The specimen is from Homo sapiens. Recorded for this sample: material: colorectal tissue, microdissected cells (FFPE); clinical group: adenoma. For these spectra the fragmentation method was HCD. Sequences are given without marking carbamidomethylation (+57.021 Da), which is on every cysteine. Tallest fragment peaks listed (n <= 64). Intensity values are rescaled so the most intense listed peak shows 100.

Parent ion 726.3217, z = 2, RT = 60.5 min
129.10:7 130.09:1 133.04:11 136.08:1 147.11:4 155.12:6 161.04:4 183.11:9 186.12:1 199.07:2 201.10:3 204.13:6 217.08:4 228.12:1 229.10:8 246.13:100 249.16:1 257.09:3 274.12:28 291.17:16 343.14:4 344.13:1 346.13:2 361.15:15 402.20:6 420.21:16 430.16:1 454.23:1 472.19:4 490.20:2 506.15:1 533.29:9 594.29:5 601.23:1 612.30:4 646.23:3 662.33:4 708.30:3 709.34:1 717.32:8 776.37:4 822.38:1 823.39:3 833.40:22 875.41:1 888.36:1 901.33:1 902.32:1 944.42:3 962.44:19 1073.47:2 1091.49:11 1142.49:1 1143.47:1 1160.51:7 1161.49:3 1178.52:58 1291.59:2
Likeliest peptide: CLSEEGNEIESGK
P(correct): 99%
Chemical formula: C57H94N16O26S; Precursor error: +2.9 ppm; Explained intensity: 84%; Bonds covered: 11 of 12; Protein: Exosome complex exonuclease RRP44 (DIS3, Q9Y2L1); Measured neutral mass: 1450.629 Da
Assigned peaks: 147.11 [y1], 204.13 [y2], 291.17 [y3], 420.21 [y4], 533.29 [y5], 662.33 [y6], 776.37 [y7], 833.40 [y8], 962.44 [y9], 1091.49 [y10], 1178.52 [y11], 274.12 [b2], 361.15 [b3], 490.20 [b4], 129.10 [y1-H2O], 130.09 [y1-NH3], 186.12 [y2-H2O], 402.20 [y4-H2O], 1073.47 [y10-H2O], 1160.51 [y11-H2O], 343.14 [b3-H2O], 472.19 [b4-H2O], 601.23 [b5-H2O], 901.33 [b8-H2O], 902.32 [b8-NH3], 1143.47 [b10-H2O], 133.04 [a1], 246.13 [a2], 717.32 [p-H2O 2+], 199.07 [internal SE-H2O], 217.08 [internal SE], 346.13 [internal SEE], 430.16 [internal EEGN]